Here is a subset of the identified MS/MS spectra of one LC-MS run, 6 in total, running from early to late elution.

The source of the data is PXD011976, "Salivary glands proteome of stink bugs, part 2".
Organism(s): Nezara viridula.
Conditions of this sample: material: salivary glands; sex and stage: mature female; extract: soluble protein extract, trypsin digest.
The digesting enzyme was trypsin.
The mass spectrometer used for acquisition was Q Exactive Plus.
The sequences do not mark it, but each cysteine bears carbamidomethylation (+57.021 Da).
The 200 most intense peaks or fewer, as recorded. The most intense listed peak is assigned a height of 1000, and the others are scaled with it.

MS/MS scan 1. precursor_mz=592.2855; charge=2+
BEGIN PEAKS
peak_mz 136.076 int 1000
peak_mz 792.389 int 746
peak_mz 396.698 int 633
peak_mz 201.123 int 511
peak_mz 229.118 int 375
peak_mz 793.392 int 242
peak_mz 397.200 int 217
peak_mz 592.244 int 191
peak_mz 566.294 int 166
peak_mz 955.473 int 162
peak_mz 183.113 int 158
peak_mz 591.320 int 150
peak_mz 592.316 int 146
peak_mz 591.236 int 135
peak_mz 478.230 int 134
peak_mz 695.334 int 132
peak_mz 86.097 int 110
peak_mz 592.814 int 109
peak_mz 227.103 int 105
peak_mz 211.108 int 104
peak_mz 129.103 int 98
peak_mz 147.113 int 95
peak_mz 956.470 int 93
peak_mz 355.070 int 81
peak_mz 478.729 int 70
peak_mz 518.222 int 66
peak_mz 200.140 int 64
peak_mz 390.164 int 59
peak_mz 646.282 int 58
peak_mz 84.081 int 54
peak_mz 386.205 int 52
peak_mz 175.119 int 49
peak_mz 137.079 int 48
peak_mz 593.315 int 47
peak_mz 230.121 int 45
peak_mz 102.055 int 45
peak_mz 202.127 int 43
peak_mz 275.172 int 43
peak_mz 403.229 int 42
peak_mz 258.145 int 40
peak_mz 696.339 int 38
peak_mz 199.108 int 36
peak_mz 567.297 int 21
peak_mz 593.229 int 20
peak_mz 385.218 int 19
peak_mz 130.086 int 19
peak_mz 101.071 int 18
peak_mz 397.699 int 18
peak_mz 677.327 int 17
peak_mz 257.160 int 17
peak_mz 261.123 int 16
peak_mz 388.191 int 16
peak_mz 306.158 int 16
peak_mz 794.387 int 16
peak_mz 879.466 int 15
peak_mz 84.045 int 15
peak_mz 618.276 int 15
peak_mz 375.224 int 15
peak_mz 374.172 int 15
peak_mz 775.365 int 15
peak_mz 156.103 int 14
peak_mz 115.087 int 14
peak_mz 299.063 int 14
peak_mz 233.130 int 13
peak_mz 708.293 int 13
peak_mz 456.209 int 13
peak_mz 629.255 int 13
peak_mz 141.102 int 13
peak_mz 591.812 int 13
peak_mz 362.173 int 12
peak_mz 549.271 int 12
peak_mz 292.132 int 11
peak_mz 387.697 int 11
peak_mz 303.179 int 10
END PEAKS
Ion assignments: y1 at 147.113, y2 at 275.172, y3 at 403.229, y4 at 566.294, y5 at 695.334, y6 at 792.389, y6++ at 396.698, y7++ at 478.230, b2 at 229.118, b5 at 618.276, y1-H2O at 129.103, y1-NH3 at 130.086, y2-H2O at 257.160, y2-NH3 at 258.145, y3-H2O at 385.218, y3-NH3 at 386.205, y4-NH3 at 549.271, y5-H2O at 677.327, y6-NH3 at 775.365, y6-H2O++ at 387.697, b2-H2O at 211.108, b3-H2O at 374.172, a1 at 102.055, a2 at 201.123, int. PE-CO at 199.108, int. PE at 227.103, int. YP-CO at 233.130, int. YP at 261.123, int. YQ at 292.132, int. YPE at 390.164, int. PEYQ at 518.222, int. PEYQQ at 646.282, E-H2O immonium at 84.045, K-NH3 immonium at 84.081, Q immonium at 101.071, Y immonium at 136.076, Y immonium M+1 at 137.079, a2 M+1 at 202.127, b2 M+1 at 230.121, y6++ M+1 at 397.200, y6++ M+2 at 397.699, y7++ M+1 at 478.729, y4 M+1 at 567.297, y5 M+1 at 696.339, y6 M+1 at 793.392
Proposed sequence: EVYPEYQQK
Estimated probability: 99%
Other contenders: none
Calculated monoisotopic mass: 1182.5557 Da | Bond coverage: 7 of 8 | Protein's organism: Nezara viridula

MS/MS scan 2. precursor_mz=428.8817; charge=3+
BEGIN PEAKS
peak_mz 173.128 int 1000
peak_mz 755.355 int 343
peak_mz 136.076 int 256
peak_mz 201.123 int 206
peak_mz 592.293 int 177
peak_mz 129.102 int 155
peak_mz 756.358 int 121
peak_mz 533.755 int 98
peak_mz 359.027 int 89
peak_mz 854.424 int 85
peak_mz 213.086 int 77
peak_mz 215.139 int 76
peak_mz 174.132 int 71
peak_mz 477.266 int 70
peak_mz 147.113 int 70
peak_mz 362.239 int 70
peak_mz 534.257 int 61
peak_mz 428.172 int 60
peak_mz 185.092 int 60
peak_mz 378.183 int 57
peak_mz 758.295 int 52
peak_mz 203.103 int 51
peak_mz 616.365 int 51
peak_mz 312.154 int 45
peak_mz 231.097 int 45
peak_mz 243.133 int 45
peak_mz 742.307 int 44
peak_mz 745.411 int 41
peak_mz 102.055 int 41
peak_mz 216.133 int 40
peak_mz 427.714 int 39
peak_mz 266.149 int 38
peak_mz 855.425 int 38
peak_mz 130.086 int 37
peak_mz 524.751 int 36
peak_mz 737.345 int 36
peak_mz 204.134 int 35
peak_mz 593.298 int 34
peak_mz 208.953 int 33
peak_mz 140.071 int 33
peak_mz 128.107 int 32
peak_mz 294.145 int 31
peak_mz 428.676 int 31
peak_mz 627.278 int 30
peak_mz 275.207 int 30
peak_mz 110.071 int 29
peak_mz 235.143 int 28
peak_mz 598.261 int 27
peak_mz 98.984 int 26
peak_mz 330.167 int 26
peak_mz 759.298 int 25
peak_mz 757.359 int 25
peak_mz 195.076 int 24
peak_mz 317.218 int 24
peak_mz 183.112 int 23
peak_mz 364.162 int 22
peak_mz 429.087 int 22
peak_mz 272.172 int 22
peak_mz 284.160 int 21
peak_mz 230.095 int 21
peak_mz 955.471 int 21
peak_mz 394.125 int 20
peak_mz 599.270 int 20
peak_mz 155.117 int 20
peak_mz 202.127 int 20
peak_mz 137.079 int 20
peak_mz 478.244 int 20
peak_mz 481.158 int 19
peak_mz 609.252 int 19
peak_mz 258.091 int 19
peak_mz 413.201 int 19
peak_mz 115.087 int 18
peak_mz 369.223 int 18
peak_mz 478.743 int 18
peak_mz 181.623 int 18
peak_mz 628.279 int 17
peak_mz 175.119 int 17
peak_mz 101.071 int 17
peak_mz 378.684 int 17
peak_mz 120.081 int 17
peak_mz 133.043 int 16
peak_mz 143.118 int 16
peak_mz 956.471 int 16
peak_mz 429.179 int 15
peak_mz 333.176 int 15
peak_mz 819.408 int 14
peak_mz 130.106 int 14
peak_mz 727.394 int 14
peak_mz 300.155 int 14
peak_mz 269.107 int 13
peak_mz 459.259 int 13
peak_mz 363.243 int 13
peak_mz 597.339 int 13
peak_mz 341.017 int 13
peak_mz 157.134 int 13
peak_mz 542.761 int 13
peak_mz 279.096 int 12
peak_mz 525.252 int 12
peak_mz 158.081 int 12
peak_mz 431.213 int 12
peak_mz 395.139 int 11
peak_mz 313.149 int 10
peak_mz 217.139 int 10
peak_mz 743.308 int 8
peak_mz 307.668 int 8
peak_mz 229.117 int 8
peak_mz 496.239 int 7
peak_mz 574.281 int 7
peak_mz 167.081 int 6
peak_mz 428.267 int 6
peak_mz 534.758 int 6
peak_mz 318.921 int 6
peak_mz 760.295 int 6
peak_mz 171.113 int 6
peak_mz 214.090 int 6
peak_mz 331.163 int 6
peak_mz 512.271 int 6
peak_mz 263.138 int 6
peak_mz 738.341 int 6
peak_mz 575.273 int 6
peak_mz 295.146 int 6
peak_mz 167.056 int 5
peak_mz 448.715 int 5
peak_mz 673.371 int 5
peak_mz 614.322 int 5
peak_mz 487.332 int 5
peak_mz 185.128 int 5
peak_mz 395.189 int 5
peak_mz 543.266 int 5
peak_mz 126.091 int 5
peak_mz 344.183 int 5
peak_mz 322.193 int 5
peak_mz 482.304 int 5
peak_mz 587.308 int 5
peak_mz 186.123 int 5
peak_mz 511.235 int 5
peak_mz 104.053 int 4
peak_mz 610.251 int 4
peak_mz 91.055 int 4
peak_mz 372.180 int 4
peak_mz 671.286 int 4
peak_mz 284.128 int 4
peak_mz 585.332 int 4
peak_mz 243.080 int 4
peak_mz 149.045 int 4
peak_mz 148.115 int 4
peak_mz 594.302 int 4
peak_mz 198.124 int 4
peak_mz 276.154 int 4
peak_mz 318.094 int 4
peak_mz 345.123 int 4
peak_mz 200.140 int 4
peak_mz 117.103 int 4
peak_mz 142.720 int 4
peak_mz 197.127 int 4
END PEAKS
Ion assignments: y1 at 147.113, y2 at 275.207, y3 at 362.239, y3++ at 181.623, y4 at 477.266, y5 at 592.293, y6 at 755.355, y6++ at 378.183, y7 at 854.424, y8 at 955.471, y8++ at 478.244, y9++ at 542.761, b2 at 201.123, b3 at 330.167, b4 at 431.213, y1-H2O at 129.102, y1-NH3 at 130.086, y4-H2O at 459.259, y5-H2O at 574.281, y6-H2O at 737.345, y9-H2O++ at 533.755, b2-H2O at 183.112, b3-H2O at 312.154, b4-H2O at 413.201, b5-H2O at 512.271, a2 at 173.128, int. SK-H2O at 198.124, int. ET-CO at 203.103, int. ET-H2O at 213.086, int. LE-CO at 215.139, int. SK at 216.133, int. ET at 231.097, int. VY-CO at 235.143, int. LE at 243.133, int. VY at 263.138, int. YD at 279.096, int. DSK-H2O at 313.149, int. DDS at 318.094, int. DSK at 331.163, int. LET at 344.183, int. YDD at 394.125, int. YDDS at 481.158, E immonium at 102.055, Y immonium at 136.076, y1-H2O M+1 at 130.106, Y immonium M+1 at 137.079, y1 M+1 at 148.115, a2 M+1 at 174.132, b2 M+1 at 202.127, int. ET-H2O M+1 at 214.090, int. SK M+1 at 217.139, y3 M+1 at 363.243, y6++ M+1 at 378.684, y8++ M+1 at 478.743, y9-H2O++ M+1 at 534.257, y9-H2O++ M+2 at 534.758, y9++ M+1 at 543.266, y5 M+1 at 593.298, y5 M+2 at 594.302, y6 M+1 at 756.358, y6 M+2 at 757.359, y7 M+1 at 855.425, y8 M+1 at 956.471
Proposed sequence: SLETVYDDSKK
Estimated probability: 99%
Other contenders: none
Calculated monoisotopic mass: 1283.6245 Da | Bond coverage: 9 of 10 | Protein's organism: Nezara viridula

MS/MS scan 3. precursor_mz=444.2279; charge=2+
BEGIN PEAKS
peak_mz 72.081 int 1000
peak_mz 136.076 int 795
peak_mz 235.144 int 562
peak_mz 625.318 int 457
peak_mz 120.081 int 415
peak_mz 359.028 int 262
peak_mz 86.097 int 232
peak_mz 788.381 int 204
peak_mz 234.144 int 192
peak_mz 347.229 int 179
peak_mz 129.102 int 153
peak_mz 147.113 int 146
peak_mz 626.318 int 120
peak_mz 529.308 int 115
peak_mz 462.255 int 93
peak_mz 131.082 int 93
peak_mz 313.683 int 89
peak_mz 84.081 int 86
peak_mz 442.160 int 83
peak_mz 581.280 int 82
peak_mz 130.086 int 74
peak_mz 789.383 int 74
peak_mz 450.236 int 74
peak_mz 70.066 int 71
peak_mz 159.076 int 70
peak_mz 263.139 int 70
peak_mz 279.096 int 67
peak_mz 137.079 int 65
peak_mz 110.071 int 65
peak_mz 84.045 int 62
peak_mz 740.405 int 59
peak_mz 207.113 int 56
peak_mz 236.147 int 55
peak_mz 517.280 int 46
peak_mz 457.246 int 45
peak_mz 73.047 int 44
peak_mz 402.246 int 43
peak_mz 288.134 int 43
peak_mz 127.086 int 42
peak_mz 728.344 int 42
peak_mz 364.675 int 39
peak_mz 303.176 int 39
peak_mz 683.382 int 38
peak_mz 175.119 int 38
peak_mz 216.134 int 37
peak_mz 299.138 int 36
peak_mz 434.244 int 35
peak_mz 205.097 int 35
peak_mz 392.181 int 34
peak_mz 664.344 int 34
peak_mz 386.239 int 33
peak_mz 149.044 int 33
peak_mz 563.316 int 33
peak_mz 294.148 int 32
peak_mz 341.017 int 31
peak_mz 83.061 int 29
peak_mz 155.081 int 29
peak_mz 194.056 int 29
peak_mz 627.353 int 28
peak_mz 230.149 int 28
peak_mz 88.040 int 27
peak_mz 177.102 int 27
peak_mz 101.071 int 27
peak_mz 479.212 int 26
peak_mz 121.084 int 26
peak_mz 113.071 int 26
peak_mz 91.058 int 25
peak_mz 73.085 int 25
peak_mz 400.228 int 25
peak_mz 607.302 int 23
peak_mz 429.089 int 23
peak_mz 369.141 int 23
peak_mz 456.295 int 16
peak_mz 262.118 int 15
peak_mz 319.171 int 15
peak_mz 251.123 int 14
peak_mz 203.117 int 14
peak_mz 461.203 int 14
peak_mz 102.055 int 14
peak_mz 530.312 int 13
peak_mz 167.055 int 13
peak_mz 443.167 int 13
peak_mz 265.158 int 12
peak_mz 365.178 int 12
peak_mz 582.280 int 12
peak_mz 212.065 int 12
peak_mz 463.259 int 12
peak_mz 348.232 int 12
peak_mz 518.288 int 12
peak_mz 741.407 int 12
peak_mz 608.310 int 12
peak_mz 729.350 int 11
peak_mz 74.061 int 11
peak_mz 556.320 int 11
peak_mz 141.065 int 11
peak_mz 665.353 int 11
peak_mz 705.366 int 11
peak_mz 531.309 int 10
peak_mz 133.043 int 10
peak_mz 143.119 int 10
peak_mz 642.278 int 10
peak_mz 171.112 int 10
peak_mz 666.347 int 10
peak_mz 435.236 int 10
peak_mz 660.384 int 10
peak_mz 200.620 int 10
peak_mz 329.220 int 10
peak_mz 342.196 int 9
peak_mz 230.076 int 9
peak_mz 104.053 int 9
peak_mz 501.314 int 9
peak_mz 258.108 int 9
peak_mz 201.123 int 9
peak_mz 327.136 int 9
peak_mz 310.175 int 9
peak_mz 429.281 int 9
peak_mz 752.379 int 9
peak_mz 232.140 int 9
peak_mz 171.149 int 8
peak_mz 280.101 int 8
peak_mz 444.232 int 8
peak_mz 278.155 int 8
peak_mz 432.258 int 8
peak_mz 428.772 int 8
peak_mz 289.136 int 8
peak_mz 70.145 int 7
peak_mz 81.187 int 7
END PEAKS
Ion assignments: y1 at 147.113, y2 at 234.144, y3 at 347.229, y4 at 462.255, y5 at 625.318, y6 at 788.381, b2 at 263.139, y1-H2O at 129.102, y1-NH3 at 130.086, y2-H2O at 216.134, y3-H2O at 329.220, y5-H2O at 607.302, a2 at 235.144, precursor++ at 444.232, int. LS at 201.123, int. YD at 279.096, int. YY-CO at 299.138, int. YY at 327.136, int. YDL at 392.181, int. YYD at 442.160, int. YDLS at 479.212, V immonium at 72.081, K-NH3 immonium at 84.081, L/I immonium at 86.097, D immonium at 88.040, Y immonium at 136.076, V immonium M+1 at 73.085, Y immonium M+1 at 137.079, a2 M+1 at 236.147, int. YD M+1 at 280.101, y3 M+1 at 348.232, int. YYD M+1 at 443.167, y4 M+1 at 463.259, y5-H2O M+1 at 608.310, y5 M+1 at 626.318, y6 M+1 at 789.383
Proposed sequence: VYYDLSK
Estimated probability: 99%
Other contenders: none
Calculated monoisotopic mass: 886.4436 Da | Bond coverage: 6 of 6 | Protein's organism: Nezara viridula
Probable co-eluting peptide: FGGPPLGSR, charge 2, m/z 444.24; its peaks: y1 at 175.119, b2 at 205.097, b3 at 262.118, y3 at 319.171, y4 at 432.258, y5 at 529.308, y7 at 683.382, y8 at 740.405

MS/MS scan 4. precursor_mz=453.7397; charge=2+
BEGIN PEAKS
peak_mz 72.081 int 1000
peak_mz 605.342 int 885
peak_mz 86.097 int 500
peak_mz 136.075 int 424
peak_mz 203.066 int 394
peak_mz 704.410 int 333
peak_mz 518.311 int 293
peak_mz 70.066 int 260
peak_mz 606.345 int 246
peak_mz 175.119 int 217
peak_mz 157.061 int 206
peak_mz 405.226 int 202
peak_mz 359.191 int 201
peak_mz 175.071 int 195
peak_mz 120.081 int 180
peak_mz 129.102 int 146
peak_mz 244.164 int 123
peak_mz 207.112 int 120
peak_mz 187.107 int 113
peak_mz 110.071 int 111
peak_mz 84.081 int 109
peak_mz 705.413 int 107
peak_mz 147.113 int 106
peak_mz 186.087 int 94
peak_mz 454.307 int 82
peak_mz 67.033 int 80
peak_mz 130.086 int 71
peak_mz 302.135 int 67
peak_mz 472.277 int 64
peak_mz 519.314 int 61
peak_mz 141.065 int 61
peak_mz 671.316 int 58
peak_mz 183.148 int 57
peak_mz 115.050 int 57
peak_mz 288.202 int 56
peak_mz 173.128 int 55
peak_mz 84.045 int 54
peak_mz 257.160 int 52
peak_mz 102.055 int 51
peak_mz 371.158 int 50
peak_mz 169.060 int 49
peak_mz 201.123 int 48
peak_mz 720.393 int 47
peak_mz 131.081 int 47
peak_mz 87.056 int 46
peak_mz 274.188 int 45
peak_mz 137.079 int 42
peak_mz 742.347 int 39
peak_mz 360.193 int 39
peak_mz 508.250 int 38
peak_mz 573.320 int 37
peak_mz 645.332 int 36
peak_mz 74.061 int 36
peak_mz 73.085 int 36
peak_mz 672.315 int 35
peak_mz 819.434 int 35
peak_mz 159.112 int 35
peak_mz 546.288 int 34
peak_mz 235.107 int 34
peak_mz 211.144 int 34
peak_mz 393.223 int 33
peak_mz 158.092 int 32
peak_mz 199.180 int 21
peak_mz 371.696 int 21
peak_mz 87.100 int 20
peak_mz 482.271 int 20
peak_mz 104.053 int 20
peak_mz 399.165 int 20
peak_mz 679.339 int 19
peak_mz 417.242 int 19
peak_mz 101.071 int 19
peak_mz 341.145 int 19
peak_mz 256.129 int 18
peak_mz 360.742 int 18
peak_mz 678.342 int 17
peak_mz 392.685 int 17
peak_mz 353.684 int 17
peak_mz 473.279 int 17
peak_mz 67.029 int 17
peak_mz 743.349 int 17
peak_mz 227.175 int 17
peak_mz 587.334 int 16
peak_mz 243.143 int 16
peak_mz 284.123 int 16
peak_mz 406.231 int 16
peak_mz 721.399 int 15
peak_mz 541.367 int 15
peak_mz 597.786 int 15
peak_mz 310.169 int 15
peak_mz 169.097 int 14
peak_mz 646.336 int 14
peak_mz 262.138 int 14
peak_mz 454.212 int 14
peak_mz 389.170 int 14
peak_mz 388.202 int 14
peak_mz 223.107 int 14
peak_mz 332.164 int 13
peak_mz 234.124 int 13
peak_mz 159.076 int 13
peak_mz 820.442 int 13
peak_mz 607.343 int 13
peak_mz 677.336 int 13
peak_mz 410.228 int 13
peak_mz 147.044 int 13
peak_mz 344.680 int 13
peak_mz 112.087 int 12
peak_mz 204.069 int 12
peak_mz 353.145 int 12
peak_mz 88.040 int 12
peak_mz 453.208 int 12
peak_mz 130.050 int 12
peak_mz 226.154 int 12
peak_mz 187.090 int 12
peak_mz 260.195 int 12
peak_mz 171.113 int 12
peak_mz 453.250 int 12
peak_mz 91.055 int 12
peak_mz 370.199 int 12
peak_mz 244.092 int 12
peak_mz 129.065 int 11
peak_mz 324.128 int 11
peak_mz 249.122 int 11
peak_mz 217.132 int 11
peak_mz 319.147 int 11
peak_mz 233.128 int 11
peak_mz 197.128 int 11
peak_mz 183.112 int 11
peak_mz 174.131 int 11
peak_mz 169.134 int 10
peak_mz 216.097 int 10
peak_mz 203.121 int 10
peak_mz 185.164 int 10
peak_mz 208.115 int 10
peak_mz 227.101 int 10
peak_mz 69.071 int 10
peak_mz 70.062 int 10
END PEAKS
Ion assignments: y1 at 175.119, y2 at 274.188, y3 at 405.226, y4 at 518.311, y5 at 605.342, y6 at 704.410, y7 at 819.434, b2 at 203.066, b3 at 302.135, b4 at 389.170, y1-NH3 at 158.092, y2-NH3 at 257.160, y3-NH3 at 388.202, y5-H2O at 587.334, b3-H2O at 284.123, b4-H2O at 371.158, a2 at 175.071, int. VS-CO at 159.112, int. VS-H2O at 169.097, int. SL-CO at 173.128, int. SL-H2O at 183.112, int. VS at 187.107, int. SL at 201.123, int. SLM at 332.164, V immonium at 72.081, L/I immonium at 86.097, D immonium at 88.040, M immonium at 104.053, R-NH3 immonium at 112.087, V immonium M+1 at 73.085, L/I immonium M+1 at 87.100, int. SL-CO M+1 at 174.131, b2 M+1 at 204.069, y3 M+1 at 406.231, y4 M+1 at 519.314, y5 M+1 at 606.345, y5 M+2 at 607.343, y6 M+1 at 705.413, y7 M+1 at 820.442
Proposed sequence: SDVSLMVR
Estimated probability: 99%
Other contenders: none
Calculated monoisotopic mass: 905.4641 Da | Bond coverage: 7 of 7 | Protein's organism: Nezara viridula

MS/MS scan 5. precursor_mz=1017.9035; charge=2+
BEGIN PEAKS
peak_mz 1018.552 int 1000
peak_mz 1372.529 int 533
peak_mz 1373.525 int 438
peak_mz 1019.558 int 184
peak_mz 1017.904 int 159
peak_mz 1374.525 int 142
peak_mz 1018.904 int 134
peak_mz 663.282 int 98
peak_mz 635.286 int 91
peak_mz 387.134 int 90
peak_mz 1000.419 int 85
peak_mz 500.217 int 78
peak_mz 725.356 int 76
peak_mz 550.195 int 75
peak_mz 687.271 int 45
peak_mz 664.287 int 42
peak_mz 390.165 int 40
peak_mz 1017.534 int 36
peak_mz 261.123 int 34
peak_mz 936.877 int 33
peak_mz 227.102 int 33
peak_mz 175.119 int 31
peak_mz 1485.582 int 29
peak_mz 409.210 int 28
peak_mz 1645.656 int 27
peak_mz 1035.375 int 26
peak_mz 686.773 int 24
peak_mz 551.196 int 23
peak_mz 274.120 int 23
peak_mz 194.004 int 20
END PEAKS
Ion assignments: y1 at 175.119, y6 at 725.356, y8 at 1000.419, y11 at 1372.529, y11++ at 686.773, y13 at 1645.656, b2 at 261.123, b3 at 390.165, b4 at 550.195, b5 at 663.282, b8 at 1035.375, a5 at 635.286, precursor++ at 1017.904, int. PE at 227.102, int. CL at 274.120, int. PEC at 387.134, int. PECL at 500.217, b4 M+1 at 551.196, b5 M+1 at 664.287, y11 M+1 at 1373.525, y11 M+2 at 1374.525
Proposed sequence: YPECLPCDCDTQGTYR
Estimated probability: 90%
Other contenders: none
Calculated monoisotopic mass: 2033.7917 Da | Bond coverage: 7 of 15 | Protein's organism: Nezara viridula

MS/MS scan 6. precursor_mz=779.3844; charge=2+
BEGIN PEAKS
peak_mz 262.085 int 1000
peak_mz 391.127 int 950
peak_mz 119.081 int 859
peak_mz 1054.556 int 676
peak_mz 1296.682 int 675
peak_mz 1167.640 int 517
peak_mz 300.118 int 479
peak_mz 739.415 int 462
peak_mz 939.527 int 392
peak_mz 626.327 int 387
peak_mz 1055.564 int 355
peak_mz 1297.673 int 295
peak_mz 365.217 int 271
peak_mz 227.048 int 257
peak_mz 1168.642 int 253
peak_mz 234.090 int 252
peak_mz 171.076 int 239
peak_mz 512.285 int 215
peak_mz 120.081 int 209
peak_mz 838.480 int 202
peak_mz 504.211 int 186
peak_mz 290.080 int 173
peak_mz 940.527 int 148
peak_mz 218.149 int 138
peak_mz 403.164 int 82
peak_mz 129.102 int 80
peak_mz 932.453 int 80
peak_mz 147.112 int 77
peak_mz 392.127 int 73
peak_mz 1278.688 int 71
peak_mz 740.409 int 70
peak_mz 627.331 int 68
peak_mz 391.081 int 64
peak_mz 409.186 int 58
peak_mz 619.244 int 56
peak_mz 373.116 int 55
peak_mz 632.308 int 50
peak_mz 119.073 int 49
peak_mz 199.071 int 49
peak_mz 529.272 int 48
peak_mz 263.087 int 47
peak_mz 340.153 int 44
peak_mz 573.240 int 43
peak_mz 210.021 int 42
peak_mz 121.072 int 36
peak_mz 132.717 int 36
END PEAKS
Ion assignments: y1 at 147.112, y2 at 218.149, y3 at 365.217, y4 at 512.285, y5 at 626.327, y6 at 739.415, y7 at 838.480, y8 at 939.527, y9 at 1054.556, y10 at 1167.640, y11 at 1296.682, b2 at 262.085, b3 at 391.127, b4 at 504.211, b5 at 619.244, y1-H2O at 129.102, b3-H2O at 373.116, a2 at 234.090, int. CE at 290.080, int. CEL at 403.164, int. NFF at 409.186, F immonium at 120.081, b2 M+1 at 263.087, b3 M+1 at 392.127, y5 M+1 at 627.331, y8 M+1 at 940.527, y9 M+1 at 1055.564, y10 M+1 at 1168.642
Proposed sequence: TCELDTVINFFAK
Estimated probability: 99%
Other contenders: none
Calculated monoisotopic mass: 1556.7545 Da | Bond coverage: 11 of 12 | Protein's organism: Nezara viridula